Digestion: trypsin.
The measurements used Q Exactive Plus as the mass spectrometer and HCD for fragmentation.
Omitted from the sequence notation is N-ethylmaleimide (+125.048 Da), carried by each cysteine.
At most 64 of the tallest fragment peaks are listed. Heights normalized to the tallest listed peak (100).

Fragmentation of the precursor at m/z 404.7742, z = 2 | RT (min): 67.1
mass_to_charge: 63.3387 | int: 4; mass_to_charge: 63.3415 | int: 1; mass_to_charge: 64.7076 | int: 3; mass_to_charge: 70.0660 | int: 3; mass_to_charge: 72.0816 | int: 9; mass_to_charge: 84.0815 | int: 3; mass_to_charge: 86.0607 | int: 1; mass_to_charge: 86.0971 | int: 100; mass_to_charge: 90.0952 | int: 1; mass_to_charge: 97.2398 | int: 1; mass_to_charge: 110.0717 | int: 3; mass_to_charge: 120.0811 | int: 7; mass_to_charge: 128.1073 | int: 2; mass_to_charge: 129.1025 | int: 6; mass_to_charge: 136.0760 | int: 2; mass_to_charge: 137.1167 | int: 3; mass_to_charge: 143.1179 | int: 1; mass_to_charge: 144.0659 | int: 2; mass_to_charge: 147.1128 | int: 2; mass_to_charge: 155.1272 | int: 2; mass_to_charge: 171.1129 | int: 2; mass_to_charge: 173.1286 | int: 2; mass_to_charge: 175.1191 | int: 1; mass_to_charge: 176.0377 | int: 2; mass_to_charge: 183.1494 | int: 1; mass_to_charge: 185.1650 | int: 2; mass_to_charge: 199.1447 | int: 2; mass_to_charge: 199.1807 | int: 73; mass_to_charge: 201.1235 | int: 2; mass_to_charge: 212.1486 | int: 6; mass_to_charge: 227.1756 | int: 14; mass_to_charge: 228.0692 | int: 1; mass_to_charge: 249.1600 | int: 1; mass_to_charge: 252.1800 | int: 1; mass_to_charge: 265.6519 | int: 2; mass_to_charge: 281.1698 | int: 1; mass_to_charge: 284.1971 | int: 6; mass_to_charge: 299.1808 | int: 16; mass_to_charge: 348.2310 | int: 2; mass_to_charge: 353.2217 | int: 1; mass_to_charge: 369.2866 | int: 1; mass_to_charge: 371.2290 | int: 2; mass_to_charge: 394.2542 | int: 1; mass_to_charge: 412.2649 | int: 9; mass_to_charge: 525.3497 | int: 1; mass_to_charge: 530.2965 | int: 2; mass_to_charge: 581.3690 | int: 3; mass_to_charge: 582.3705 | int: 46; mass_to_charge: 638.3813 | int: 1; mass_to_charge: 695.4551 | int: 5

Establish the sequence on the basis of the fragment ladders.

Neutral mass 807.534 Da (precursor m/z 404.7742, 2+).

y series, C-terminal end first, starting from the mass of water plus a proton (19.018):
y1 155.1272: +136.1094 = K(+8.01)
y2 212.1486: +57.0214 = G
y3 299.1808: +87.0322 = S
y4 412.2649: +113.0841 = L/I
y5 525.3497: +113.0848 = L/I
y6 582.3705: +57.0208 = G
y7 695.4551: +113.0846 = L/I
Intact peptide (MH+) less the final y ion: 113.09 = L/I

b series, N-terminal residue first, counted from a proton (1.007):
b2 227.1756: +226.1683 = a mass that would fit L/I + L/I
b3 284.1971: +57.0215 = G

The peptide matched here is LIGIISGK(+8.01); its mass is calculated as 807.531 Da. These steps cannot tell L from I.

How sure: very high
Peak identities: 86.10 (imm L/I); 137.12 (y1-H2O); 143.12 (int(IG-CO)); 155.13 (y1); 171.11 (int(IG)); 173.13 (int(IS-CO)); 199.18 (a2); 201.12 (int(IS)); 212.15 (y2); 227.18 (b2); 281.17 (y3-H2O); 284.20 (b3); 299.18 (y3); 348.23 (y7++); 371.23 (int(GIIS)); 394.25 (y4-H2O); 412.26 (y4); 525.35 (y5); 582.37 (y6); 695.46 (y7)